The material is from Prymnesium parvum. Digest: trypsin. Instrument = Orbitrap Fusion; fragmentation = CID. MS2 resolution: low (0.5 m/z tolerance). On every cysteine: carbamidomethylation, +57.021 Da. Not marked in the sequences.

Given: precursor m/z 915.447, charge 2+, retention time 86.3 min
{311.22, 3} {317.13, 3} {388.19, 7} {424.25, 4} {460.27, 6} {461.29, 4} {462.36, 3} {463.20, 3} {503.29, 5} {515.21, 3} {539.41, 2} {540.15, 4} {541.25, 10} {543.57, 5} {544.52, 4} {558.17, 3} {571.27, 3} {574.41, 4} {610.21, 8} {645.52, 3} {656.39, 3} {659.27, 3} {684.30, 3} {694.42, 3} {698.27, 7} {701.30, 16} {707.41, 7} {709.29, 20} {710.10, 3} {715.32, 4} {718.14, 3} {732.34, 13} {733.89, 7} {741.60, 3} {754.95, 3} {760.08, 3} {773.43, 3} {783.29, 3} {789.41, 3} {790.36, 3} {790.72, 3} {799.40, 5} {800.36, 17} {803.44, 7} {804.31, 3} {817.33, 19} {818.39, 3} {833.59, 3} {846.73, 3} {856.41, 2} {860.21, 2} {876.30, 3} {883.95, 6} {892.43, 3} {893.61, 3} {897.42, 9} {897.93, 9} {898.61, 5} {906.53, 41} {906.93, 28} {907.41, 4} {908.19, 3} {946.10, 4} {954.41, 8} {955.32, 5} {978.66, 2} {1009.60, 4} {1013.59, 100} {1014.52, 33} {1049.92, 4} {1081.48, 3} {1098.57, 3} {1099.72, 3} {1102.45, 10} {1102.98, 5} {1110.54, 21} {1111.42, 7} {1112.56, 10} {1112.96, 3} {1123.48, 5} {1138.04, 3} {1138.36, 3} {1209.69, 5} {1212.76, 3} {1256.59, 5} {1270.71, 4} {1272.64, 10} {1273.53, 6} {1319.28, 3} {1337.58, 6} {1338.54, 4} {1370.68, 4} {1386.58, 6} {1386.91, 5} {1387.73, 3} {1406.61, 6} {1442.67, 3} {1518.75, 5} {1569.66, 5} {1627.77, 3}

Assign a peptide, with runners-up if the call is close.
1. QALMNCVPLASAADAAAR (confidence 0.99)

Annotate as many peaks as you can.
y3 317.13; y4 388.19; y5 503.29; y6 574.41; y8 732.34; y9 803.44; y11 1013.59; y12 1112.56; y13 1272.64; y14 1386.58; b5 558.17; b7 817.33; b10 1098.57; b12 1256.59; b14 1442.67; y8-NH3 715.32; b5-H2O 540.15; b5-NH3 541.25; b6-NH3 701.30; b7-H2O 799.40; b7-NH3 800.36; b8-NH3 897.42; b10-NH3 1081.48; a7 789.41; a17 1627.77; p-H2O²⁺ 906.53; y9+i 804.31; b7+i 818.39; y11+i 1014.52; y13+i 1273.53

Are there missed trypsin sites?
None.

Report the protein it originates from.
Peptidase C1A papain C-terminal domain-containing protein (AB1Y20_021769, A0AB34JMH1), residues 110 to 127.